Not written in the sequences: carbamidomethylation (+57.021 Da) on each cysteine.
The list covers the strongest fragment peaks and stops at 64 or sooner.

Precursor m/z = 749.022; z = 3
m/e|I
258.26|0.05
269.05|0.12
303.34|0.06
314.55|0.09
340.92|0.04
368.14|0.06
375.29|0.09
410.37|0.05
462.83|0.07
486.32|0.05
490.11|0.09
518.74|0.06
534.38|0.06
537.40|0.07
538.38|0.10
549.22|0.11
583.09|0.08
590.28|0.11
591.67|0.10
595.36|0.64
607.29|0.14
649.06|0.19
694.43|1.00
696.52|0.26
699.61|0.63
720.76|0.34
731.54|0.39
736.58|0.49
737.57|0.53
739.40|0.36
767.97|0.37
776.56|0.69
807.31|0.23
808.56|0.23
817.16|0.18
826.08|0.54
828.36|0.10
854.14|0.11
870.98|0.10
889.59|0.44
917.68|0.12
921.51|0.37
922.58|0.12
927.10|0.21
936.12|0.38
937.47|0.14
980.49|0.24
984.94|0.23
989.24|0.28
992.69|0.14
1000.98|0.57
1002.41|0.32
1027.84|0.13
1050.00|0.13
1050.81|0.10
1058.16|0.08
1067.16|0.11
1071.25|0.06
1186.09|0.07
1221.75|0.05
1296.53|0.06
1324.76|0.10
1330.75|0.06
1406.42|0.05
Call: YLTEHPDPNNE[+14.0157]NIVGYNNK - 0.50; else YLTE[+14.0157]HPDPNNENIVGYNNK - 0.25; else YLTEHPD[+14.0157]PNNENIVGYNNK - 0.10
Protein match: Pre-mRNA-processing-splicing factor 8 (PRPF8, Q6P2Q9) | Location: 1113-1131 | Taxon: Homo sapiens | Measured neutral mass: 2244.044 Da
Labelled peaks (best match):
m/z 375.29: y3
m/z 534.38: b9^2
m/z 538.38: y4
m/z 590.28: y10^2
m/z 591.67: b10^2
m/z 595.36: y5
m/z 694.43: y6
m/z 776.56: b13^2
m/z 807.31: y7
m/z 817.16: b14-H2O^2
m/z 826.08: b14^2
m/z 828.36: a7
m/z 921.51: y8
m/z 922.58: y8+i
m/z 927.10: b16-H2O^2
m/z 936.12: b16^2
m/z 984.94: y17^2
m/z 1050.00: b18^2
m/z 1324.76: b11

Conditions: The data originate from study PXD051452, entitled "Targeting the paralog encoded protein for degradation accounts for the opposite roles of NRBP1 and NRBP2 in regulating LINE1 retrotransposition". The origin of the sample is Homo sapiens. Recorded for this sample: strain: MCF-7; material: cells; extract: immunoprecipitate, in-gel trypsin digest. The digestion used trypsin. Fragment masses are of low resolution, good to about 0.5 m/z.